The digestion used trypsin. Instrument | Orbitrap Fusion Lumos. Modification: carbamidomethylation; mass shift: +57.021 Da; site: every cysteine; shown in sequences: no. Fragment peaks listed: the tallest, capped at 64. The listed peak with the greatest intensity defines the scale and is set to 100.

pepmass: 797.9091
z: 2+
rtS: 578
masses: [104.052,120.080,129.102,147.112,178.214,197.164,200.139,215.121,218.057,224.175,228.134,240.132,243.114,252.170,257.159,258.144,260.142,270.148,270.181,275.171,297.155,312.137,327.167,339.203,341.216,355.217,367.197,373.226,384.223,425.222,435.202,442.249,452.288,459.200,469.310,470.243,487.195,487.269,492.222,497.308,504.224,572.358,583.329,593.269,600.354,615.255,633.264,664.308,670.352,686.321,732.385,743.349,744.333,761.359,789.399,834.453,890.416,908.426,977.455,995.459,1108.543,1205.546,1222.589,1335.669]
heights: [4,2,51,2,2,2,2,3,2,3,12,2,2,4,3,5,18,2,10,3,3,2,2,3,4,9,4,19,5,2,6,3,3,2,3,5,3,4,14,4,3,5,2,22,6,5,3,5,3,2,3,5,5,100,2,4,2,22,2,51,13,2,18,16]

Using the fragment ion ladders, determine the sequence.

The precursor, m/z 797.9091 with charge state 2+, has neutral mass 1593.804 Da.

y series, read from the C-terminus, beginning at water plus a proton (19.018):
y1 147.112: +128.094 = K
y2 275.171: +128.059 = Q
y3 435.202: +160.031 = C(+57.02)
y4 492.222: +57.020 = G
y5 593.269: +101.047 = T
y6 664.308: +71.039 = A
y7 761.359: +97.051 = P
y8 908.426: +147.067 = F
y9 995.459: +87.033 = S
y10 1108.543: +113.084 = L/I
y11 1222.589: +114.046 = N
y12 1335.669: +113.080 = L/I
Remaining mass between the last y ion and MH+: 259.14 = perhaps K + M (order unknown)

The b ladder begins at 1.007 (a proton) and is read from the N-terminus:
b2 260.142: +259.135 = perhaps K + M (order unknown)
b3 373.226: +113.084 = L/I
b4 487.269: +114.043 = N
b5 600.354: +113.085 = L/I
b7 834.453: +234.099 = perhaps A + Y, or F + S, or H + P (order unknown)

From these steps alone: <gap 259.135>LNLSFPATGCQK. I and L are not distinguished.

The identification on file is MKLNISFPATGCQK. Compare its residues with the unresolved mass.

- MK: calculated 259.135, observed 259.135
The whole peptide comes to 1593.801 Da, against 1593.804 measured.

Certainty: 99%
Matched peaks:
147.11  y1 +K
275.17  y2 +Q
435.20  y3 +C
492.22  y4 +G
593.27  y5 +T
664.31  y6 +A
761.36  y7 +P
908.43  y8 +F
995.46  y9 +S
1108.54  y10 +I
1222.59  y11 +N
1335.67  y12 +L
732.39  y13++ +K
260.14  b2 +MK
373.23  b3 +L
487.27  b4 +N
600.35  b5 +I
834.45  b7 +SF
129.10  y1-H2O
257.16  y2-H2O
258.14  y2-NH3
743.35  y7-H2O
744.33  y7-NH3
890.42  y8-H2O
977.46  y9-H2O
243.11  b2-NH3
355.22  b3-H2O
470.24  b4-NH3
583.33  b5-NH3
670.35  b6-NH3
572.36  a5
789.40  precursor-NH3++
200.14  internal LN-CO
218.06  internal GC
228.13  internal LN
327.17  internal PATG
341.22  internal LNI
469.31  internal KLNI
487.20  internal PATGC
615.26  internal PATGCQ
104.05  immonium M
120.08  immonium F